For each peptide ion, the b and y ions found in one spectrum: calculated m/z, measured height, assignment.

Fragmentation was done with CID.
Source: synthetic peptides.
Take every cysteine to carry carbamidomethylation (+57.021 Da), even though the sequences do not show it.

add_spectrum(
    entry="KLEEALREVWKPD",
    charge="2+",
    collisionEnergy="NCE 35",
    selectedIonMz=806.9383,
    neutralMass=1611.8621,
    mzs=[231.098, 359.193, 371.229, 500.271, 534.806, 545.272, 557.306, 571.309, 621.828, 627.846, 644.340, 684.393, 686.349, 691.893, 740.420, 742.891, 773.383, 840.494, 929.484, 969.536, 1042.568, 1068.605, 1113.605, 1242.648, 1254.684, 1382.779],
    intensities=[5, 5, 2, 2, 4, 2, 1, 2, 2, 27, 2, 6, 4, 100, 28, 7, 21, 10, 1, 4, 2, 19, 3, 1, 24, 31],
    assignment=["y2", "y3", "b3", "b4", "b9^2", "y4", "y9^2", "b5", "y10^2", "b10^2", "y5", "b6", "y11^2", "b11^2", "b12^2", "y12^2", "y6", "b7", "y7", "b8", "y8", "b9", "y9", "y10", "b10", "b11"]
)

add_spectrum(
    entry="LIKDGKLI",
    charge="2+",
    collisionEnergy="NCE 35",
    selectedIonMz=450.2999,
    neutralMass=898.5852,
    mzs=[132.102, 227.175, 245.186, 328.211, 337.216, 355.270, 373.281, 384.753, 393.758, 430.302, 470.297, 527.319, 545.329, 655.414, 673.424, 768.498, 786.508],
    intensities=[5, 23, 16, 14, 60, 3, 3, 87, 41, 12, 10, 5, 26, 37, 100, 26, 9],
    assignment=["y1", "b2", "y2", "b6^2", "y6^2", "b3", "y3", "b7^2", "y7^2", "y4", "b4", "b5", "y5", "b6", "y6", "b7", "y7"]
)

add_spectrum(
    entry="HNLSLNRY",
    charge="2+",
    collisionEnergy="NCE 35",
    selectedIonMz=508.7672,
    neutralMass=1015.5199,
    mzs=[182.081, 252.109, 338.182, 365.193, 418.230, 440.238, 452.225, 565.309, 652.341, 679.352, 765.425, 835.453, 879.468],
    intensities=[4, 61, 3, 12, 29, 1, 13, 15, 64, 3, 100, 2, 78],
    assignment=["y1", "b2", "y2", "b3", "b7^2", "y7^2", "y3", "y4", "y5", "b6", "y6", "b7", "y7"]
)

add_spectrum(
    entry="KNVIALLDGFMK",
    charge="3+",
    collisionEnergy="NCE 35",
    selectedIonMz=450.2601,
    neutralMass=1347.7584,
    mzs=[147.113, 243.145, 263.671, 278.153, 299.139, 320.213, 342.214, 355.681, 376.755, 412.223, 425.222, 434.269, 455.298, 462.779, 482.243, 526.335, 536.313, 553.818, 597.270, 601.834, 610.839, 639.419, 710.354, 752.503, 823.438, 894.475],
    intensities=[2, 1, 3, 2, 5, 19, 5, 51, 55, 27, 6, 29, 5, 2, 26, 53, 3, 2, 100, 12, 2, 81, 43, 4, 3, 1],
    assignment=["y1", "b2", "b5^2", "y2", "y5^2", "b6^2", "b3", "y6^2", "b7^2", "y7^2", "y3", "b8^2", "b4", "b9^2", "y4", "b5", "b10^2", "y10^2", "y5", "b11^2", "y11^2", "b6", "y6", "b7", "y7", "y8"]
)

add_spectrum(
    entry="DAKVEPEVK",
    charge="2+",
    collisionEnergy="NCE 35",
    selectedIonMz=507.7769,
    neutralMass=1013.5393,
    mzs=[147.113, 187.071, 246.181, 272.142, 301.163, 315.166, 320.669, 350.697, 375.224, 385.190, 414.235, 434.724, 450.263, 472.277, 543.277, 601.319, 640.330, 700.388, 769.373, 828.483, 868.441],
    intensities=[4, 4, 29, 1, 1, 9, 2, 2, 3, 6, 87, 5, 100, 72, 34, 43, 9, 93, 33, 7, 27],
    assignment=["y1", "b2", "y2", "b5^2", "y5^2", "b3", "b6^2", "y6^2", "y3", "b7^2", "b4", "b8^2", "y8^2", "y4", "b5", "y5", "b6", "y6", "b7", "y7", "b8"]
)

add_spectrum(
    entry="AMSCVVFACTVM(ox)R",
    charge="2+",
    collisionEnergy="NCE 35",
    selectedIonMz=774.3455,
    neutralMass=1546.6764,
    mzs=[290.117, 322.154, 421.223, 450.148, 500.241, 522.270, 549.216, 549.775, 629.791, 648.284, 673.307, 682.301, 738.827, 753.338, 795.353, 866.390, 900.407, 999.475, 1026.421, 1098.543, 1127.468, 1226.537, 1258.574, 1345.606, 1373.572],
    intensities=[2, 6, 6, 3, 2, 21, 13, 4, 5, 30, 21, 54, 2, 60, 14, 25, 100, 57, 12, 9, 5, 3, 2, 4, 6],
    assignment=["b3", "y2", "y3", "b4", "y8^2", "y4", "b5", "y9^2", "y10^2", "b6", "y11^2", "y5", "y12^2", "y6", "b7", "b8", "y7", "y8", "b9", "y9", "b10", "b11", "y10", "y11", "b12"]
)

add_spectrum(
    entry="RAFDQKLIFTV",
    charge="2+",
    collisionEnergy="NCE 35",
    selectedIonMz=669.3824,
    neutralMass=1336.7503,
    mzs=[219.134, 228.146, 366.202, 373.701, 375.214, 424.766, 430.243, 479.286, 486.785, 490.241, 560.319, 592.370, 610.843, 618.299, 720.465, 746.394, 848.524, 859.478, 963.551, 972.562, 1119.631],
    intensities=[5, 2, 12, 4, 9, 2, 13, 2, 13, 100, 35, 3, 33, 23, 2, 20, 29, 24, 1, 68, 8],
    assignment=["y2", "b2", "y3", "b6^2", "b3", "y7^2", "b7^2", "y4", "b8^2", "b4", "b9^2", "y5", "b10^2", "b5", "y6", "b6", "y7", "b7", "y8", "b8", "b9"]
)

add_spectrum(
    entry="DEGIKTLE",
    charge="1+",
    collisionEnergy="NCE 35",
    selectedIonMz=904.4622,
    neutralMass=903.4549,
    mzs=[302.098, 362.192, 415.182, 490.287, 543.277, 603.371, 644.325, 660.393, 757.409, 789.435],
    intensities=[24, 1, 32, 32, 11, 5, 69, 30, 100, 55],
    assignment=["b3", "y3", "b4", "y4", "b5", "y5", "b6", "y6", "b7", "y7"]
)

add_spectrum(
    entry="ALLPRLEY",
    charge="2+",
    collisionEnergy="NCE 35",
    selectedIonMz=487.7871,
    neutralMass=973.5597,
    mzs=[182.081, 185.128, 298.213, 339.184, 395.727, 397.250, 664.450, 677.362, 790.446, 793.493],
    intensities=[7, 24, 29, 1, 43, 4, 2, 100, 30, 13],
    assignment=["y1", "b2", "b3", "y5^2", "y6^2", "b7^2", "b6", "y5", "y6", "b7"]
)

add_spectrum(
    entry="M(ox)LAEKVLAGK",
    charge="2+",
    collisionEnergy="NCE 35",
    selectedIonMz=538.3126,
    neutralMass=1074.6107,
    mzs=[204.134, 244.166, 261.127, 275.171, 332.164, 388.255, 408.253, 436.749, 461.206, 465.260, 487.324, 589.301, 615.419, 688.370, 744.461, 801.454, 815.499, 872.491, 928.583, 929.512],
    intensities=[20, 1, 43, 23, 23, 22, 19, 1, 14, 9, 28, 3, 33, 9, 51, 19, 100, 18, 6, 16],
    assignment=["y2", "y5^2", "b2", "y3", "b3", "y4", "y8^2", "b8^2", "b4", "b9^2", "y5", "b5", "y6", "b6", "y7", "b7", "y8", "b8", "y9", "b9"]
)

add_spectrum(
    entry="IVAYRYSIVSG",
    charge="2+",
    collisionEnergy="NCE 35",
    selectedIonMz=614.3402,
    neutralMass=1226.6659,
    mzs=[213.160, 262.140, 284.197, 302.184, 375.224, 383.716, 427.232, 447.260, 462.256, 472.745, 483.774, 508.264, 533.308, 557.798, 576.824, 603.361, 625.319, 766.425, 781.420, 853.457, 944.484, 966.541, 1015.521, 1065.609, 1114.589],
    intensities=[12, 15, 5, 1, 7, 2, 5, 5, 4, 1, 26, 9, 100, 4, 77, 6, 5, 8, 7, 31, 12, 87, 50, 91, 1],
    assignment=["b2", "y3", "b3", "b5^2", "y4", "b6^2", "b7^2", "b4", "y5", "y8^2", "b8^2", "y9^2", "b9^2", "y10^2", "b10^2", "b5", "y6", "b6", "y7", "b7", "y8", "b8", "y9", "b9", "y10"]
)

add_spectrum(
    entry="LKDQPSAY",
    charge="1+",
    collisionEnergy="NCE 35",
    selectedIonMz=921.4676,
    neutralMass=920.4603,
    mzs=[340.150, 357.213, 437.203, 485.272, 565.262, 582.325, 669.357, 680.289, 740.394, 808.384],
    intensities=[1, 4, 61, 46, 15, 6, 14, 3, 100, 11],
    assignment=["y3", "b3", "y4", "b4", "y5", "b5", "b6", "y6", "b7", "y7"]
)

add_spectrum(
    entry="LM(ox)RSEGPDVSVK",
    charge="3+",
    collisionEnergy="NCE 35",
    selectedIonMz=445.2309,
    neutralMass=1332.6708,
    mzs=[147.113, 209.118, 246.181, 252.634, 261.127, 317.155, 322.684, 333.213, 345.666, 351.195, 394.192, 415.716, 417.228, 432.282, 451.705, 501.240, 504.260, 537.283, 544.756, 547.309, 594.290, 610.801, 633.302, 644.361, 690.324, 701.383, 830.425],
    intensities=[10, 3, 5, 7, 7, 38, 100, 18, 30, 62, 5, 5, 8, 52, 15, 8, 8, 54, 11, 38, 5, 100, 41, 44, 41, 49, 2],
    assignment=["y1", "b3^2", "y2", "b4^2", "b2", "b5^2", "y6^2", "y3", "b6^2", "y7^2", "b7^2", "y8^2", "b3", "y4", "b8^2", "b9^2", "b4", "y10^2", "b10^2", "y5", "b11^2", "y11^2", "b5", "y6", "b6", "y7", "y8"]
)